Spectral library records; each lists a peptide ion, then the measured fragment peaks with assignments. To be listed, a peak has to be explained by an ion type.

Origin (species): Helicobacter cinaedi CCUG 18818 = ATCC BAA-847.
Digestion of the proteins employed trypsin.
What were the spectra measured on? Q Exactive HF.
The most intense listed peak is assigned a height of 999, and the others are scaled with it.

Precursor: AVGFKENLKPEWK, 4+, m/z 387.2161
(120.081, 431) <imm(F)>
(129.102, 999) <y1-H2O>
(130.086, 156) <y1-NH3>
(143.118, 603) <a2>
(147.113, 223) <y1>
(159.092, 116) <imm(W)>
(171.113, 83) <b2>
(177.102, 328) <int GF-CO>
(199.107, 64) <int PE-CO>
(205.098, 37) <int GF>
(227.102, 190) <int PE>
(244.093, 44) <int EN>
(280.147, 57) <y4++>
(315.181, 44) <y2-H2O>
(316.165, 64) <y2-NH3>
(333.192, 396) <y2>
(357.178, 36) <int ENL>
(413.181, 103) <int PEW>
(444.226, 85) <y3-H2O>
(459.252, 53) <y11+++>
(462.235, 68) <y3>
(485.274, 42) <int KENL>
(513.274, 54) <y8-H2O++>
(541.277, 47) <y4-H2O>
(559.288, 468) <y4>
(577.814, 31) <y9-NH3++>
(586.327, 117) <y9++>
(687.386, 61) <y5>
(688.370, 34) <y11++>
(1025.548, 33) <y8-H2O>
(1043.553, 50) <y8>
P(correct): 99%

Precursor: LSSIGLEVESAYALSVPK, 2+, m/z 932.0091
(129.102, 206) <y1-H2O>
(136.076, 105) <imm(Y)>
(143.118, 132) <int IG-CO>
(147.113, 154) <y1>
(171.113, 178) <int IG>
(173.128, 307) <a2>
(183.113, 199) <b2-H2O>
(201.123, 334) <b2>
(226.155, 152) <y2-H2O>
(240.134, 92) <int SIG-H2O>
(243.133, 184) <int LE>
(244.165, 999) <y2>
(258.145, 190) <int SIG>
(270.145, 910) <b3-H2O>
(284.196, 112) <int IGL>
(288.154, 163) <b3>
(300.155, 269) <int GLE>
(343.235, 196) <y3>
(345.177, 146) <int SSIG>
(371.232, 262) <int SIGL>
(383.231, 95) <b4-H2O>
(399.225, 339) <int GLEV>
(413.239, 283) <y4-NH3>
(430.266, 365) <y4>
(440.253, 213) <b5-H2O>
(458.265, 127) <b5>
(543.352, 212) <y5>
(614.387, 169) <y6>
(777.456, 148) <y7>
(848.489, 135) <y8>
(935.520, 249) <y9>
(1064.563, 373) <y10>
(1163.631, 345) <y11>
(1292.674, 309) <y12>
(1405.754, 94) <y13>
(1462.781, 272) <y14>
P(correct): 99%

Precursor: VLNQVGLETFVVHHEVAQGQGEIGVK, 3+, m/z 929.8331
(129.102, 89) <y1-H2O>
(147.113, 130) <y1>
(185.165, 568) <a2>
(213.159, 405) <b2>
(228.134, 174) <int LN>
(243.109, 737) <int NQ>
(303.202, 254) <y3>
(327.204, 259) <b3>
(342.177, 276) <int NQV>
(356.192, 238) <int LNQ>
(416.287, 279) <y4>
(438.234, 133) <b4-NH3>
(455.262, 394) <b4>
(526.336, 75) <a5>
(554.328, 134) <b5>
(602.353, 157) <y6>
(676.353, 113) <y13++>
(744.880, 207) <y14++>
(787.433, 246) <y8>
(794.415, 110) <y15++>
(843.948, 83) <y16++>
(915.485, 102) <y9>
(917.489, 120) <y17++>
(959.492, 84) <y18-NH3++>
(968.009, 250) <y18++>
(986.526, 336) <y10>
(1020.535, 79) <b19-H2O++>
(1023.520, 87) <y19-H2O++>
(1032.528, 218) <y19++>
(1085.594, 217) <y11>
(1089.074, 103) <y20++>
(1089.572, 172) <y20++ 13C>
(1108.571, 114) <y21-H2O++>
(1117.588, 999) <y21++>
(1167.125, 416) <y22++>
(1214.635, 264) <y12>
(1222.640, 131) <y23-NH3++>
(1288.181, 97) <y24++>
(1351.697, 398) <y13>
(1488.761, 324) <y14>
(1587.809, 142) <y15>
P(correct): 99%